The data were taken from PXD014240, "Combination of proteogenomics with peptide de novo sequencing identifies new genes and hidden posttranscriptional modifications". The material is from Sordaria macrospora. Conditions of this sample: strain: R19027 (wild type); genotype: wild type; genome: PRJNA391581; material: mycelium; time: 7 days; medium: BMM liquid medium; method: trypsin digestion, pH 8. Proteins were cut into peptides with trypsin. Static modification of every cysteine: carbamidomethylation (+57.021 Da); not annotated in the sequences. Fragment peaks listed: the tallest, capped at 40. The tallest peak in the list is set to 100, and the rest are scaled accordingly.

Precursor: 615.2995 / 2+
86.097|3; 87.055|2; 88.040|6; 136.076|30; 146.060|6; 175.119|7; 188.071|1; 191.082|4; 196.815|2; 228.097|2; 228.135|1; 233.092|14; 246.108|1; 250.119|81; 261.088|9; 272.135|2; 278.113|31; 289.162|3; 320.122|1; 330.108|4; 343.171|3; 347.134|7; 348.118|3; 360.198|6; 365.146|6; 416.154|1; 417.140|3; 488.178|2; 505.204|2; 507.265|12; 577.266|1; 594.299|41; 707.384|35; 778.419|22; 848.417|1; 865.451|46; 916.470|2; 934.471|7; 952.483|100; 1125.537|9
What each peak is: 175.119 [y1], 289.162 [y2], 360.198 [y3], 507.265 [y4], 594.299 [y5], 707.384 [y6], 778.419 [y7], 865.451 [y8], 952.483 [y9], 278.113 [b2], 365.146 [b3], 272.135 [y2-NH3], 343.171 [y3-NH3], 577.266 [y5-NH3], 848.417 [y8-NH3], 934.471 [y9-H2O], 261.088 [b2-NH3], 347.134 [b3-H2O], 348.118 [b3-NH3], 505.204 [b5-H2O], 87.055 [a1], 250.119 [a2], 228.097 [int SSA-H2O], 246.108 [int SSA], 86.097 [immonium L/I], 136.076 [immonium Y]
Possible sequences: {"NYSSALSFANR": "99%"}
PTMs: none | Molecular formula: C53H80N16O18 | Error: +0.6 ppm | Share of listed intensity explained: 89% | Cleavages seen: 9 of 10 | From protein: Coatomer subunit alpha (SMACR_03535, A0A8S8ZZB5) | Residues: 1120-1130 | Organism: Sordaria macrospora | Measured neutral mass: 1228.584 Da